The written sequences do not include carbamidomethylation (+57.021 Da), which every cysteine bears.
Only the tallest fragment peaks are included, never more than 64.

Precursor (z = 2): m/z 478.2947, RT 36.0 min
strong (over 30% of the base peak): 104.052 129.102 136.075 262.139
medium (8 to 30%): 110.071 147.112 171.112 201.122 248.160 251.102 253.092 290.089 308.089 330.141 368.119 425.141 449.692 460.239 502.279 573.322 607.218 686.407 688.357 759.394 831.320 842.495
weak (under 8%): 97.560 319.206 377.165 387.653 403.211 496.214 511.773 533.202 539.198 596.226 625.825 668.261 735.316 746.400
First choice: IGVILPDTK (prob. 0.99)
Mods: none
Error: -0.1 ppm
Explained intensity: 31%
Taxon: Mycolicibacterium smegmatis
Measured neutral mass: 954.575 Da
Peak annotations:
129.102: y1-H2O+
147.112: y1+
171.112: b2+
248.160: y2+
460.239: y4+
573.322: y5+
686.407: y6+
842.495: y8+
Likely also present: TPAWVMPR/2 at m/z 479.25, with y3+ 403.211, y4+ 502.279, y5+ 688.357, y6+ 759.394

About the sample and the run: This sample is of Mycolicibacterium smegmatis origin. Sample conditions: material: cells; genotype: CarD-FLAG; treatment: anhydrotetracycline induction; dose: 1 ng/mL anhydrotetracycline; time: stationary phase (24 h); medium: Middlebrook 7H9 with 0.2% glycerol and 0.05% Tween 80; extract: anti-FLAG immunoprecipitation eluate. Protein digestion was performed with trypsin. Spectra were recorded on Orbitrap Fusion Lumos using HCD fragmentation.